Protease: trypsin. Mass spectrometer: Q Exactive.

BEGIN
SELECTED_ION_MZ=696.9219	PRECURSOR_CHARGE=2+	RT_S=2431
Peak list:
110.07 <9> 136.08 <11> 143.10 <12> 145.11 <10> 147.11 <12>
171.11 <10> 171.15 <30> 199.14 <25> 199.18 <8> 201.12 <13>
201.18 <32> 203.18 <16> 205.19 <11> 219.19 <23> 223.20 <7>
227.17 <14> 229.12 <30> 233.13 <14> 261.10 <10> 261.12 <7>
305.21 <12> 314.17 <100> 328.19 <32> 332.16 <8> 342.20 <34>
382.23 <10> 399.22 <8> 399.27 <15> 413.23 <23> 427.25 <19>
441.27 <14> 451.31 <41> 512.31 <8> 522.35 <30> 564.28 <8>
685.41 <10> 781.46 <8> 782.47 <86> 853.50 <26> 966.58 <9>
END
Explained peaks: 314.17 is b3 | 782.47 is y4 | 451.31 is y1 | 342.20 is int DLL | 328.19 is int VDL | 522.35 is y2 | 229.12 is int DL | 171.15 is a2 | 853.50 is y5 | 199.14 is b2 | 413.23 is int DLLA | 427.25 is b4 | 441.27 is int VDLL | 227.17 is int LL | 201.12 is int DL-28 | 305.21 is whole tag | 136.08 is Imm-Y | 685.41 is y3 | 966.58 is y6 | 199.18 is int LL-28 | 332.16 is int APY | 261.12 is int PY
Proposed sequence: VVDLLAPYAK[iTRAQ8plex]
Match confidence: very high
Alternatives: nothing close
Modifications: an iTRAQ 8-plex tag on K10
Precursor error: -2.8 ppm
Explained intensity: 72%
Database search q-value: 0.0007
Observed mass: 1391.829 Da
Order taken from the database: none